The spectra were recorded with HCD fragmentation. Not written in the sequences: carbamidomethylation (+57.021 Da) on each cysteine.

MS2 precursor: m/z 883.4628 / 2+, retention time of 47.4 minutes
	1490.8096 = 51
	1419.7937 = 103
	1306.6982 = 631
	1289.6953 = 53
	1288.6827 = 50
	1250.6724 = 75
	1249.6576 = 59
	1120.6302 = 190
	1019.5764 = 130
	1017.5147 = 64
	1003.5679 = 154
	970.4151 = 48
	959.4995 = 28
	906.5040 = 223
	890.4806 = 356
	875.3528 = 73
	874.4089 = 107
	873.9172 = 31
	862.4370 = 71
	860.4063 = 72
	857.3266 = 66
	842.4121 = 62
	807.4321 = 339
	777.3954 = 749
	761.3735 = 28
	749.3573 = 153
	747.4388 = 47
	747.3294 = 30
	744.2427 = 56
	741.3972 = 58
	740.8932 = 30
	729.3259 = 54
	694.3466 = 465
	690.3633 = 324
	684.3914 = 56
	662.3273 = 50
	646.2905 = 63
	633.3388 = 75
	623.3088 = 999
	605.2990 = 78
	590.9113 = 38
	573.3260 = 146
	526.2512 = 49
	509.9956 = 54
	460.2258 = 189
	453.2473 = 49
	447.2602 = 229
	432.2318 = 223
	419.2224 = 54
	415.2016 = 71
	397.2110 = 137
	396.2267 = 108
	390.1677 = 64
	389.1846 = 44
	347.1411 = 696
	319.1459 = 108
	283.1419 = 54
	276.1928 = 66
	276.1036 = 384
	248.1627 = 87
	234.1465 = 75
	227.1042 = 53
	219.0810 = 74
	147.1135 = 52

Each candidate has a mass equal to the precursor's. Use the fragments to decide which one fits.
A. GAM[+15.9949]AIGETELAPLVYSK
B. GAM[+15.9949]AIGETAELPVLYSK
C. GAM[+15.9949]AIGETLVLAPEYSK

Which one? C, GAM[+15.9949]AIGETLVLAPEYSK.

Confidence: 0.99
Interpreted peaks: y1 147.1135; internal-AM[+15.9949] 219.0810; internal-PE 227.1042; y2 234.1465; b3 276.1036; b4-CH4SO 283.1419; a4 319.1459; b4 347.1411; internal-PEY 390.1677; b5-CH4SO 396.2267; y3 397.2110; a5 432.2318; b6-CH4SO 453.2473; b5 460.2258; y4 526.2512; y5-H2O 605.2990; y5 623.3088; b7 646.2905; y6 694.3466; b8-H2O 729.3259; b8 747.3294; y7 807.4321; b9-H2O 842.4121; y8 906.5040; b10 959.4995; y9 1019.5764; y10 1120.6302; y12-H2O 1288.6827; y12-H2O M+1 1289.6953; y12 1306.6982; y13 1419.7937; y14 1490.8096